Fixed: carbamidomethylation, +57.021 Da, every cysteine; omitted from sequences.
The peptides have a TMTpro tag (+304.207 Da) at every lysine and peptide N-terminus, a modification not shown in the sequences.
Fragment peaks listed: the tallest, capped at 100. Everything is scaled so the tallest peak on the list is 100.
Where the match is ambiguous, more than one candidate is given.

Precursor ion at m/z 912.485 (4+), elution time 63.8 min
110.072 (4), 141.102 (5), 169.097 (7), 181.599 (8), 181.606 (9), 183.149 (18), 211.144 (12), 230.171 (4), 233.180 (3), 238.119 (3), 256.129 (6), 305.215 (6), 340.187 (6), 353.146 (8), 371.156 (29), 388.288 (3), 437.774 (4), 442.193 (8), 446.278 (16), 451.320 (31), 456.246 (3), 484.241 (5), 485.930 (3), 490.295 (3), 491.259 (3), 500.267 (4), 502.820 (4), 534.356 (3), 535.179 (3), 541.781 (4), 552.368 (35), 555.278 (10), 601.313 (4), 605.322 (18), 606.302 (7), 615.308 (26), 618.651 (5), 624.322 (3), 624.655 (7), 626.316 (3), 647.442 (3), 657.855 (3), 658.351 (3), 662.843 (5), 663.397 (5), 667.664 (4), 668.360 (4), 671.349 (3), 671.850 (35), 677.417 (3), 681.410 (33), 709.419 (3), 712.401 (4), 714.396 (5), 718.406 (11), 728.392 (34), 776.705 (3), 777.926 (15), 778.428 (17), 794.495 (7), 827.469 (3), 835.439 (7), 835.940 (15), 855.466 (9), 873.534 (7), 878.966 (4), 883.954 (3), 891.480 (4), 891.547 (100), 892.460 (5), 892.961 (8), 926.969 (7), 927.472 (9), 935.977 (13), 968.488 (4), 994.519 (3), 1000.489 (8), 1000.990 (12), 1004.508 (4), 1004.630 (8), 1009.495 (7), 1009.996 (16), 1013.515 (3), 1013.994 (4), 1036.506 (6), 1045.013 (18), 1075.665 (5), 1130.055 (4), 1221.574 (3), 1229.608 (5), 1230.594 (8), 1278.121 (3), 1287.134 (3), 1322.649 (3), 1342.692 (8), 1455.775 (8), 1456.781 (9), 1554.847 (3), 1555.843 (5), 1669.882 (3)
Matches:
* NADLHSGTELIVDNSM[Oxidation]APASDLALPLETK [99%]
Explained intensity: 80%
Bonds covered: 21 of 28
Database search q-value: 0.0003
Protein: Microtubule-associated protein 4 (Map4, P27546)
Protein's organism: Mus musculus
Observed mass: 3645.911 Da
Residues whose order the peaks leave open: N1-A2, S6-G7, T8-E9, P18-L22
Labelled peaks: y1 = 451.32, y2 = 552.37, y3 = 681.41, y4 = 794.50, y5 = 891.55, y5^2 = 446.28, y6 = 1004.63, y6^2 = 502.82, y7 = 1075.67, b2 = 490.30, b3 = 605.32, b4 = 718.41, b5 = 855.47, b7^2 = 500.27, b9 = 1229.61, b9^2 = 615.31, b10 = 1342.69, b10^2 = 671.85, b11 = 1455.78, b11^2 = 728.39, b12 = 1554.85, b12^2 = 777.93, b13 = 1669.88, b13^2 = 835.44, b14^2 = 892.46, b15^2 = 935.98, b16^2 = 1009.50, b17^2 = 1045.01, y2-H2O = 534.36, y3-H2O = 663.40, y5-H2O = 873.53, b7-H2O^2 = 491.26, b8-H2O^2 = 541.78, b9-H2O^2 = 606.30, b10-H2O^2 = 662.84, b14-NH3^2 = 883.95, b15-H2O^2 = 926.97, b15-NH3^2 = 927.47, b16-H2O^2 = 1000.49, b16-NH3^2 = 1000.99, b17-NH3^2 = 1036.51, b21-NH3^2 = 1221.57, b22-NH3^2 = 1278.12, a5 = 827.47, AP-CO internal = 141.10, AP internal = 169.10, LP-CO internal = 183.15, LP internal = 211.14, PAS-H2O internal = 238.12, PAS internal = 256.13, PLE internal = 340.19, PASD internal = 371.16, PASDL internal = 484.24, PASDLA internal = 555.28, imm(H) = 110.07, intact tag = 305.22, b12^2+i = 778.43, b14^2+i = 892.96, b16^2+i = 1010.00, b11+i = 1456.78

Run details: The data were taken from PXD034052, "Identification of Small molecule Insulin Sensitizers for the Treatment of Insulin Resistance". Sample origin: Mus musculus. The sample: multiplex: pooled TMTpro-16plex channels of mixed experimental conditions. Digestion of the proteins employed trypsin. The measurements used Orbitrap Eclipse as the mass spectrometer and HCD for fragmentation.